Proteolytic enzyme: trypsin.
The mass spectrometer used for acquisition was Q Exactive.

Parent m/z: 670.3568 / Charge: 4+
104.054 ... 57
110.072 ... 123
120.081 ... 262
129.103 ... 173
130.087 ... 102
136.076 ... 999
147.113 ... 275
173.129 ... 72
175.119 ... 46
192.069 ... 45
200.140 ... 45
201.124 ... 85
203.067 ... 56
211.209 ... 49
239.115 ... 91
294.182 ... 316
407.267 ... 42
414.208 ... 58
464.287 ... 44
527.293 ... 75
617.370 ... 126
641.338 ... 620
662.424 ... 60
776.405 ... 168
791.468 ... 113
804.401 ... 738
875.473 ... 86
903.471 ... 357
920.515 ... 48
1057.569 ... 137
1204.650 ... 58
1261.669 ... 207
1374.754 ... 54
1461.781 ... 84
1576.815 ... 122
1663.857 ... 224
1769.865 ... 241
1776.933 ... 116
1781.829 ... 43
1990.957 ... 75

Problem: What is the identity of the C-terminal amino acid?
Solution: Lysine, symbol K.

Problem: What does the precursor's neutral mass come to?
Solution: Neutral mass = 4 × (m/z − 1.00728) = 2677.398 Da.

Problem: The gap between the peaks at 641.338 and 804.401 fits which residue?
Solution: Observed difference: 163.063. Matching residue: tyrosine (Y). Residue mass: 163.063.

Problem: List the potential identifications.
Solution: RQELNYVLSNSLGFGGHNATLIFK - 0.99

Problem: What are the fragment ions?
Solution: 147.113 y1, 294.182 y2, 407.267 y3, 1204.650 y11, 1261.669 y12, 1374.754 y13, 1461.781 y14, 414.208 b3, 527.293 b4, 641.338 b5, 804.401 b6, 903.471 b7, 129.103 y1-H2O, 130.087 y1-NH3, 776.405 a6, 875.473 a7, 173.129 internal LS-CO, 201.124 internal LS, 110.072 imm. H, 120.081 imm. F, 136.076 imm. Y

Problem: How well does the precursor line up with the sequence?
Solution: The calculated m/z comes out at 670.3567, for an error of +0.2 ppm.

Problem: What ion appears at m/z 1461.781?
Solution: It is y14 at m/z 1461.781: the last 14 residues (SLGFGGHNATLIFK), charge 1+.